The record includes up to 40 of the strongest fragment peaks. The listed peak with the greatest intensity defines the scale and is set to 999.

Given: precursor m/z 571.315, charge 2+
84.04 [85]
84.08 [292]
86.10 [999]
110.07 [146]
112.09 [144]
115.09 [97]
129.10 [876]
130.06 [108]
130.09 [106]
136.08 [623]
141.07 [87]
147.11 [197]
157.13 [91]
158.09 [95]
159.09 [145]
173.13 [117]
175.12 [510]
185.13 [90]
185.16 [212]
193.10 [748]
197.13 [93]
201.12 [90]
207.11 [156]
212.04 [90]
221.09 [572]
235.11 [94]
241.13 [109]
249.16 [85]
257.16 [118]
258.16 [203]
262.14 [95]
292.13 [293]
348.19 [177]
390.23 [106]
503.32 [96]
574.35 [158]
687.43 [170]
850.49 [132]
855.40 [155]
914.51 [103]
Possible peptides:
1) GYAYLALKDK - almost certain
Elemental formula: C54H84N12O15
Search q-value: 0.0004
Protein's organism: Nitrospira moscoviensis
Precursor neutral mass: 1140.615 Da
Matched peaks: 147.11 y1 +K, 262.14 y2 +D, 390.23 y3 +K, 503.32 y4 +L, 574.35 y5 +A, 687.43 y6 +L, 850.49 y7 +Y, 221.09 b2 +GY, 292.13 b3 +A, 129.10 y1-H2O, 130.09 y1-NH3, 193.10 a2, 157.13 int. LA-CO, 185.13 int. LA, 207.11 int. YA-CO, 235.11 int. YA, 348.19 int. AYL, 84.08 imm(K-NH3), 86.10 imm(L/I), 136.08 imm(Y)

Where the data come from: Organism(s): Nitrospira moscoviensis. Sample conditions: run type: fraction series; strain: M-1; genome: NZ_CP011801.1; material: cells; medium: NOB mineral salts medium with nitrite; setting: membrane bioreactor, steady state; extract: soluble protein fraction, high pH reversed-phase fractionated; fraction: high pH fraction 3. Enzymatic digestion was performed using trypsin. Measured on Q Exactive.